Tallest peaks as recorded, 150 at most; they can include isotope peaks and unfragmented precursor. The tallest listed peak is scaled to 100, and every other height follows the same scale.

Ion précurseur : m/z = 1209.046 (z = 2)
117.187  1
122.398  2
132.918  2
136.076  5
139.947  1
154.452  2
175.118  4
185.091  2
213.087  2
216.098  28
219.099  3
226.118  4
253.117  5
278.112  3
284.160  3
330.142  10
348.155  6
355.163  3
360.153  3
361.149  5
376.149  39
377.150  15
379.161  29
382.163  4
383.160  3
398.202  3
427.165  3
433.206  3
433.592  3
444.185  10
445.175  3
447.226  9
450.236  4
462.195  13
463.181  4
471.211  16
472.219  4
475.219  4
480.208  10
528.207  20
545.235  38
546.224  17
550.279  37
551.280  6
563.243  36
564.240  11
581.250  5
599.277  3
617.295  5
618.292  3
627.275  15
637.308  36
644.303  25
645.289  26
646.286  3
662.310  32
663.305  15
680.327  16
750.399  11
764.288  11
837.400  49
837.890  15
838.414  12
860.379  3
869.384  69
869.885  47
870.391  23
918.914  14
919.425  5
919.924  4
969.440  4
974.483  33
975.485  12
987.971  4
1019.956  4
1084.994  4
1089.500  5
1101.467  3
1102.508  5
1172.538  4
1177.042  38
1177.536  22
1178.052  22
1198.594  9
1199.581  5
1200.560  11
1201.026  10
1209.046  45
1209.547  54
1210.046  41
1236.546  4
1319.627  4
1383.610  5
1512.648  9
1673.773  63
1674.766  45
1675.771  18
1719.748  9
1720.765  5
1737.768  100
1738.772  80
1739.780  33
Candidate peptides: {"TNYTTVPQEFM[Oxidation]DHSISPFMR": "99%"}
Theoretical neutral mass: 2416.0828 Da
Matched intensity: 68%
Bonds covered: 14 of 19
Neutral mass: 2416.077 Da
What each peak is:
- y14, 1737.77
- y14 M+1, 1738.77
- y14^2, 869.38
- y14-CH4SO, 1673.77
- prec^2 M+1, 1209.55
- y14^2 M+1, 869.89
- prec^2, 1209.05
- y14-CH4SO M+1, 1674.77
- prec^2 M+2, 1210.05
- prec-CH4SO^2, 1177.04
- y4, 550.28
- b5-H2O, 563.24
- y5, 637.31
- y8, 974.48
- y14 M+2, 1739.78
- b6-H2O, 662.31
- b3, 379.16
- b2, 216.10
- y14^2 M+2, 870.39
- prec-CH4SO^2 M+1, 1177.54
- y14-CH4SO M+2, 1675.77
- b6, 680.33
- y15^2, 918.91
- b4-H2O, 462.20
- y8 M+1, 975.49
- internal PQEFM[Oxidation]D, 764.29
- y6, 750.40
- b4, 480.21
- y14-H2O, 1719.75
- y12, 1512.65
- y4 M+1, 551.28
- b3-H2O, 361.15
- immonium Y, 136.08
- y9, 1089.50
- y11, 1383.61
- y14-H2O M+1, 1720.77
- b5, 581.25
- b4-NH3, 463.18
- y17^2, 1019.96
- y10, 1236.55
- y16^2, 969.44
- y10-CH4SO, 1172.54
- y1, 175.12
- internal PQ, 226.12
- y17-CH4SO^2, 987.97
- y14-H2O^2, 860.38
- internal NY, 278.11
- internal SP, 185.09

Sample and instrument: Sampled organism(s): Homo sapiens. The data were collected using HCD fragmentation.